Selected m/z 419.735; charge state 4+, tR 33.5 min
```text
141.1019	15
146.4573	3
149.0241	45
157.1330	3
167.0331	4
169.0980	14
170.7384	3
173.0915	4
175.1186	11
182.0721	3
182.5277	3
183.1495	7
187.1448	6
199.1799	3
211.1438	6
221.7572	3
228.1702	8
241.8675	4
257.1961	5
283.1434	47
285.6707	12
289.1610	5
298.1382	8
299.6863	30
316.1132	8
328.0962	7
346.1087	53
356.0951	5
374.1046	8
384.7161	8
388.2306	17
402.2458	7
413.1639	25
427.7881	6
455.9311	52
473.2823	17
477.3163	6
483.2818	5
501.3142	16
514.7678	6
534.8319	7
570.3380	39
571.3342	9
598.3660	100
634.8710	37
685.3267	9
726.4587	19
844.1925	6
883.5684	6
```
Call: FYPAEDVKKPLVNR
Confidence: high
Modified residues: none
Formula: C78H122N20O21
Explained intensity: 61%
Fragment ions: {"internal PA-CO": 141.1019, "internal PA": 169.0980, "y1+": 175.1186, "internal PL-CO": 183.1495, "internal PL": 211.1438, "internal VK": 228.1702, "internal KK": 257.1961, "a2+": 283.1434, "y2+": 289.1610, "internal PAE": 298.1382, "y5++": 299.6863, "internal AED": 316.1132, "y3+": 388.2306, "internal PAED": 413.1639, "y7++": 427.7881, "y12+++": 455.9311, "y8++": 477.3163, "y4+": 501.3142, "y9++": 534.8319, "y5+": 598.3660, "y11++": 634.8710, "y6+": 726.4587}

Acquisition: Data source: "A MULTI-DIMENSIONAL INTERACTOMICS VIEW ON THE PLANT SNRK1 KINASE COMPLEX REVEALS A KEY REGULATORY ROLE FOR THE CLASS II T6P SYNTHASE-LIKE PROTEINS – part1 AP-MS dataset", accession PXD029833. Species: Arabidopsis thaliana. Digestion: trypsin.